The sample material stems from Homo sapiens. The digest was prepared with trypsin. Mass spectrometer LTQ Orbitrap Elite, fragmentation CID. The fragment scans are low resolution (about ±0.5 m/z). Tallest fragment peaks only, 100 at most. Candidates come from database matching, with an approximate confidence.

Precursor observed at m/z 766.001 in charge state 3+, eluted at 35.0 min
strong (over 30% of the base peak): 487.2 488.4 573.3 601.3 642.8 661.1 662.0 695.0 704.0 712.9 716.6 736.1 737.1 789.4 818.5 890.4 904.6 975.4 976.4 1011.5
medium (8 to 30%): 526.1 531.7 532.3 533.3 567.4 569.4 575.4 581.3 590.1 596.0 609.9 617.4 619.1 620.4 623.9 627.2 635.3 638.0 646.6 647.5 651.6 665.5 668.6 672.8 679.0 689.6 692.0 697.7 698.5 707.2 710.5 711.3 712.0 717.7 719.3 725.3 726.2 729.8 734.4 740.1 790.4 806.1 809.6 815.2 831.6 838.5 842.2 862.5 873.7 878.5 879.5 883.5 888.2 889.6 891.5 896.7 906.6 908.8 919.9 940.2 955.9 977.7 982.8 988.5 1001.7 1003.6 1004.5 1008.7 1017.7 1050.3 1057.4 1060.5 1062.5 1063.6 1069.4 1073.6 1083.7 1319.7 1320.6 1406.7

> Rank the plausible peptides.
1. C(cam)HPNSPLDEENLTQENQDR - secure

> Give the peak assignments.
532.3 → y4
623.9 → y10^2
647.5 → b11^2
661.1 → y5
695.0 → b12-18^2
704.0 → b12^2
712.9 → y18^3
789.4 → y6
790.4 → y6 isotope
818.5 → b14^2
890.4 → y7
891.5 → y7 isotope
940.2 → b16^2
1003.6 → y8
1004.5 → y8 isotope
1050.3 → b9
1406.7 → b12

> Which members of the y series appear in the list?
y4, y5, y6, y7, y8, y10 and y18.

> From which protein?
Alpha-1-antichymotrypsin (SERPINA3, P01011), residues 23 to 41.

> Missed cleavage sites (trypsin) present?
Count: 0.